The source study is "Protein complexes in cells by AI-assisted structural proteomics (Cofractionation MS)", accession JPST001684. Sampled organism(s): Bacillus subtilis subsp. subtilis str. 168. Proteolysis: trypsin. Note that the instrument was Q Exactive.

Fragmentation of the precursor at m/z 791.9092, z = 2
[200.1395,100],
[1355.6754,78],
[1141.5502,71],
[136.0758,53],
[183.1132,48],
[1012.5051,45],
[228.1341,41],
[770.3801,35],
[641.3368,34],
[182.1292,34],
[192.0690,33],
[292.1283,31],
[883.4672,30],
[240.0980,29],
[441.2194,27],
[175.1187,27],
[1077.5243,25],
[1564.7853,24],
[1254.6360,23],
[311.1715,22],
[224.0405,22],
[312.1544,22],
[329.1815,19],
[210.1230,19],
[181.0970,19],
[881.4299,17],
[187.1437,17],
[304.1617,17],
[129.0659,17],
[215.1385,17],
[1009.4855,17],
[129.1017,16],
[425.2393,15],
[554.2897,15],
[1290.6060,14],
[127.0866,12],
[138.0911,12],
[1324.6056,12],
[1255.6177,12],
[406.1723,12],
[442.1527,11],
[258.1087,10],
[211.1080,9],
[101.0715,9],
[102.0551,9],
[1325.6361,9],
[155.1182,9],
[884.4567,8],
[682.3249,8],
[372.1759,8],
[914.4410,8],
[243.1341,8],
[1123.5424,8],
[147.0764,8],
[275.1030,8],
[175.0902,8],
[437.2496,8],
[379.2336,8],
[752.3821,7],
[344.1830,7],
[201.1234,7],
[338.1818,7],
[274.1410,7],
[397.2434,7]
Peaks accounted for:
101.0715: a(1)
102.0551: imm. E
175.1187: y(1)
183.1132: int(VT-H2O)
187.1437: int(TL-CO)
200.1395: a(2)
201.1234: int(VT)
210.1230: b(2)-H2O
211.1080: b(2)-NH3
215.1385: int(TL)
228.1341: b(2)
243.1341: int(LE)
304.1617: y(2)
311.1715: b(3)-H2O
312.1544: b(3)-NH3
329.1815: b(3)
338.1818: int(SIH)
344.1830: int(TLE)
372.1759: int(LEE)
425.2393: b(4)-NH3
441.2194: y(3)
641.3368: y(5)
770.3801: y(6)
883.4672: y(7)
1012.5051: y(8)
1123.5424: y(9)-H2O
1141.5502: y(9)
1254.6360: y(10)
1355.6754: y(11)
Sequence: QVTLEELESIHER [0.99]
Molecular formula: C67H111N19O25; Calculated monoisotopic mass: 1581.7999 Da; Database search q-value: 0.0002; From protein: Farnesyl diphosphate synthase (ispA, P54383); Protein positions: 169-181; Species: Bacillus subtilis; Order not fixed by the main ion series: Q1-V2, S9-I10